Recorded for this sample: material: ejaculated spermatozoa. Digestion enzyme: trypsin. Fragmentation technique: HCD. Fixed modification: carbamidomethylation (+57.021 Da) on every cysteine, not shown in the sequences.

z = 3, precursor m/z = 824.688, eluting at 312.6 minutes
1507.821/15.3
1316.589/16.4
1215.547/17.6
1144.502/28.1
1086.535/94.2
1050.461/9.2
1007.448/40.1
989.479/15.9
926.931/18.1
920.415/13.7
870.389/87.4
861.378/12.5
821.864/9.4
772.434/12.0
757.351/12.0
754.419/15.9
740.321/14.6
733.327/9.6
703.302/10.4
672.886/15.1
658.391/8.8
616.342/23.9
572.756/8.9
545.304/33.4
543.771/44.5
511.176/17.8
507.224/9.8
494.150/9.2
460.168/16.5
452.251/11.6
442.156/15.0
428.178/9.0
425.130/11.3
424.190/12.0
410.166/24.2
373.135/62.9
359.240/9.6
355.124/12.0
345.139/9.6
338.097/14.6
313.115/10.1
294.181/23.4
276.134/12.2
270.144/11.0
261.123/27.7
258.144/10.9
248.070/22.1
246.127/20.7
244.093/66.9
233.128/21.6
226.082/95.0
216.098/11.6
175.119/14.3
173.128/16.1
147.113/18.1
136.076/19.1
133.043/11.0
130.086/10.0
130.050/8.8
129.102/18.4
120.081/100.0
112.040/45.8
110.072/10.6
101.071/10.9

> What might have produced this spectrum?
(+42.01)-SNESCLPYYTAHSYSSMSAFK
Confidence: confident

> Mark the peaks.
{"120.081": "imm F", "226.082": "b_2-H2O", "870.389": "y_15^2+", "244.093": "b_2", "373.135": "b_3", "1007.448": "y_9", "1144.502": "y_10", "261.123": "int. PY", "294.181": "y_2", "248.070": "int. SC", "233.128": "int. PY-CO", "136.076": "imm Y", "129.102": "y_1-H2O", "147.113": "y_1", "926.931": "y_16^2+", "1215.547": "y_11", "460.168": "b_4", "1316.589": "y_12", "442.156": "b_4-H2O", "920.415": "y_8", "861.378": "y_15-H2O^2+", "757.351": "y_7", "355.124": "b_3-H2O", "424.190": "int. PYY", "216.098": "a_2", "452.251": "y_4", "133.043": "imm C(cam)", "110.072": "imm H", "130.086": "y_1-NH3", "345.139": "a_3", "733.327": "int. PYYTAH", "821.864": "y_14^2+", "1050.461": "y_18^2+", "428.178": "int. YYT", "572.756": "y_10^2+", "130.050": "b_1"}